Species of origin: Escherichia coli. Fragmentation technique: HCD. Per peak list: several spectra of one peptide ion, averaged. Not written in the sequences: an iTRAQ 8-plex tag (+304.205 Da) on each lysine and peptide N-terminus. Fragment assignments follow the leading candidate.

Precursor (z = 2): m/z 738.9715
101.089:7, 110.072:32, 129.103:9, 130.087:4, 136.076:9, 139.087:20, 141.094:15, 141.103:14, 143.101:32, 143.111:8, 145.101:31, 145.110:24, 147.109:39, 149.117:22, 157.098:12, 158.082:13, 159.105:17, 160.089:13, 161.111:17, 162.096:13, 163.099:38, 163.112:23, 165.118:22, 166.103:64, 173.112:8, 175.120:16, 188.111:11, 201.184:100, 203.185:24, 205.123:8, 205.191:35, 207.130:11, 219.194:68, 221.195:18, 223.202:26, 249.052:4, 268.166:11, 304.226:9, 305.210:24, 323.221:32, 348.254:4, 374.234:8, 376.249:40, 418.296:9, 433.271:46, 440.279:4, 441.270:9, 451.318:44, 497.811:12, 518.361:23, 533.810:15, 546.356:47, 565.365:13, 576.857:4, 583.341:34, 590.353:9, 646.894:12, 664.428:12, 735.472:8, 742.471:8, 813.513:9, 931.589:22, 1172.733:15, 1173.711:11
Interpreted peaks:
| m/z | ion |
|---|---|
| 546.356 | b3 |
| 433.271 | b2 |
| 451.318 | y1 |
| 376.249 | b1 |
| 305.210 | whole tag |
| 518.361 | a3 |
| 931.589 | y6 |
| 565.365 | y2 |
| 664.428 | y3 |
| 268.166 | internal GLP |
| 813.513 | b6 |
| 735.472 | y4 |
| 742.471 | b5 |
| 348.254 | a1 |
Peptide call: AGLPVAVNK
Confidence: 99%
Mods: only the fixed ones
Formula: C53[13C]14H117N17[15N]2O17
Monoisotopic mass: 1475.9285 Da
From protein: Thiosulfate sulfurtransferase YgaP (ygaP, P55734)
Order not fixed by the main ion series: P4-V5